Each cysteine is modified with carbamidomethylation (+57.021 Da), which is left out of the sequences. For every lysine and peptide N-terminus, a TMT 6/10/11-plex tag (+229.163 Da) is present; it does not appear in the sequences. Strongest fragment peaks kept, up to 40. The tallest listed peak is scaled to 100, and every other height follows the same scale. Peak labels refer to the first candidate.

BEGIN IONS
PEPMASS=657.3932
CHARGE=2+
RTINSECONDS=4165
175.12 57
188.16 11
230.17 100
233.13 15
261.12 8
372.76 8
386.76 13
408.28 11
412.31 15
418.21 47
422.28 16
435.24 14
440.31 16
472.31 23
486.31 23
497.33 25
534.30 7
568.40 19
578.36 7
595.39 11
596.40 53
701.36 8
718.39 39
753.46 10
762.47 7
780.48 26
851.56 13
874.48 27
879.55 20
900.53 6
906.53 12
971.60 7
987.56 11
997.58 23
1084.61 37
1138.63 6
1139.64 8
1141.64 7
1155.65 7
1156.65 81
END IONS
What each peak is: 175.12 = y(1)+ +R | 435.24 = y(3)+ +PY | 534.30 = y(4)+ +V | 718.39 = y(6)+ +PS | 874.48 = y(8)+ +GV | 987.56 = y(9)+ +I | 440.31 = b(2)+ +PI | 497.33 = b(3)+ +G | 596.40 = b(4)+ +V | 780.48 = b(6)+ +PS | 879.55 = b(7)+ +V | 418.21 = y(3)-NH3+ | 701.36 = y(6)-NH3+ | 762.47 = b(6)-H2O+ | 412.31 = a(2)+ | 568.40 = a(4)+ | 851.56 = a(7)+ | 233.13 = internal PY-CO | 261.12 = internal PY | 230.17 = cleaved tag
Top hit: PIGVPSVPYR
Match confidence: 99%
Mods: only the fixed ones; Chemical formula: C59[13C]4H101N14[15N]O15; Calculated mass: 1312.7706 Da; Error: +0.9 ppm; Explained intensity: 62%; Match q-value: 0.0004; Organism: Synechococcus elongatus; Observed mass: 1312.772 Da; Stretches of unproven order: P5-S6, P8-Y9

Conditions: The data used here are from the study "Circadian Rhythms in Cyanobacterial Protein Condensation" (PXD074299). Sample from Synechococcus elongatus PCC 7942 = FACHB-805. Sample details: strain: PCC 7942; time: dusk; extract: insoluble pellet fraction. Digestion protease: trypsin. Mass spectrometer: Orbitrap Fusion Lumos. Fragmentation method: HCD.